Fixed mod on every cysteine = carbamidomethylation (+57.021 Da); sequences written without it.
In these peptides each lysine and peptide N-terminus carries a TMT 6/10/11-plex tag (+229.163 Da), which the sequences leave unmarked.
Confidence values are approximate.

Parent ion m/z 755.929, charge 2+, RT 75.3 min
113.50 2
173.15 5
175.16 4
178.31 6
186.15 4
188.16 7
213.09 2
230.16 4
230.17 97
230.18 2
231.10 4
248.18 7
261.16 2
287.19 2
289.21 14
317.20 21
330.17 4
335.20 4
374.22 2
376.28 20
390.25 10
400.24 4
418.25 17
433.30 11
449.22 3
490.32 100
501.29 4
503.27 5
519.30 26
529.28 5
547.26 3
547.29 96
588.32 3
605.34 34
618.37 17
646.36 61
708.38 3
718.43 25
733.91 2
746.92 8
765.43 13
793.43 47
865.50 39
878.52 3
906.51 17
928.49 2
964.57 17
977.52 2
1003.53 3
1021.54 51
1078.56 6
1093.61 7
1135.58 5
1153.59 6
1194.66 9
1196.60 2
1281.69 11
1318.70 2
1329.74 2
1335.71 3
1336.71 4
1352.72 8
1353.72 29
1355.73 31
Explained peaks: 213.09 int TE-H2O, 230.17 tag ion, 231.10 int TE, 289.21 a1, 317.20 b1, 330.17 int TEV, 376.28 y1, 390.25 a2, 400.24 b2-H2O, 418.25 b2, 433.30 y2, 490.32 y3, 519.30 a3, 529.28 b3-H2O, 547.29 b3, 588.32 y4-NH3, 605.34 y4, 618.37 a4, 646.36 b4, 718.43 y5, 746.92 parent-H2O^2+, 765.43 a5, 793.43 b5, 865.50 y6, 878.52 a6, 906.51 b6, 964.57 y7, 1003.53 b7-H2O, 1021.54 b7, 1078.56 b8, 1093.61 y8, 1135.58 b9, 1194.66 y9
Match: STEVFLDGGK (prob. 99%)
Calculated monoisotopic mass: 1509.8445 Da | Intensity explained: 82% | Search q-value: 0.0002 | Protein's organism: Mus musculus | Specificity: one end was not made by the enzyme | Order taken from the database: none

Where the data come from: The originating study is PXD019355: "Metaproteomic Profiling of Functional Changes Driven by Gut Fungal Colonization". The sample analysed here came from Mus musculus. Experimental condition: material: jejunal tissue. For digestion, trypsin was used. Instrument and fragmentation method: Orbitrap Fusion Lumos, HCD.